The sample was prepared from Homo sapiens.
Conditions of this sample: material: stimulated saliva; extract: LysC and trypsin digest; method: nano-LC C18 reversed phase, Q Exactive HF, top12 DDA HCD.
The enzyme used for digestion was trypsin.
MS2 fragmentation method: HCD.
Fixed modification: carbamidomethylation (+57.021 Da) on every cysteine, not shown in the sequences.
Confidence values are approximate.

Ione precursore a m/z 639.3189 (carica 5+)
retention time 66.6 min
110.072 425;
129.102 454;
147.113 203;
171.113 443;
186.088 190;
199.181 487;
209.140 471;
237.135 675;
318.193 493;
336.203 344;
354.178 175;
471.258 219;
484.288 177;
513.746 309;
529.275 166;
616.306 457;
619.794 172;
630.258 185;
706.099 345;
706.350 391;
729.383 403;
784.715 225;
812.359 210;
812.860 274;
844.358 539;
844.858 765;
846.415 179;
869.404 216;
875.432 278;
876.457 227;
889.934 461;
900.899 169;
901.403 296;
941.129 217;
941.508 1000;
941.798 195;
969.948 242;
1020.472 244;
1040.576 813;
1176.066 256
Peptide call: LGSNPTSGKPTITCSSCSSHINSVHVHISK
Estimated probability: 90%
PTMs: only the fixed ones; Calculated monoisotopic mass: 3191.5452 Da; Precursor error: +4.0 ppm; Explained intensity: 29%; Protein match: Bactericidal permeability-increasing protein (BPI, P17213)
Fragment assignments: Imm-H (110.072); y1-H2O (129.102); y1 (147.113); b2 (171.113); int(VHV) (336.203); b4-H2O (354.178); int(PTSGK) (471.258); y4 (484.288); y15++ (846.415); y16++ (889.934); y26+++ (941.129); y17++ (969.948); y18++ (1020.472); y21++ (1176.066)